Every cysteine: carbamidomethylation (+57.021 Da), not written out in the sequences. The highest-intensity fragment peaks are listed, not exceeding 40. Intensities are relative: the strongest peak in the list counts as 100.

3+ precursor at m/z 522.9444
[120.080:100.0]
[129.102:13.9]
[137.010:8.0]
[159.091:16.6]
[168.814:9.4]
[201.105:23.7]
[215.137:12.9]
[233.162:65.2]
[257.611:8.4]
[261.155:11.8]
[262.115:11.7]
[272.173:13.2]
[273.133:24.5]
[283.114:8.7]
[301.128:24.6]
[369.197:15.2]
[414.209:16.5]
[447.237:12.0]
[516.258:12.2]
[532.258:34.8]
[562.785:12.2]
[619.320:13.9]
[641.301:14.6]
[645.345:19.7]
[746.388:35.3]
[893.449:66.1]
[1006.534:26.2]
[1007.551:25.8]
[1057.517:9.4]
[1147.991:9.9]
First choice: LFNWLFTIYHGR, near certain, 99%
Molecular formula: C78H107N19O16
Calculated mass: 1565.8143 Da
Precursor error: -1.9 ppm
Matched intensity: 73%
Bond coverage: 7 of 11
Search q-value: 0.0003
Neutral mass: 1565.811 Da
Order not shown by the fragments: L1-F2, N3-W4, H10-R12
Ions assigned:
- immonium F, 120.080
- immonium W, 159.091
- int TI, 215.137
- a2, 233.162
- b2, 261.155
- int FN, 262.115
- int NW-CO, 273.133
- int NW, 301.128
- y3, 369.197
- int NWL, 414.209
- y7++, 447.237
- y4, 532.258
- y5, 645.345
- y6, 746.388
- y7, 893.449
- y8, 1006.534

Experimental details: Proteins were subjected to digestion with trypsin. Tandem mass spectra were obtained on Orbitrap Exploris 480 by means of HCD fragmentation.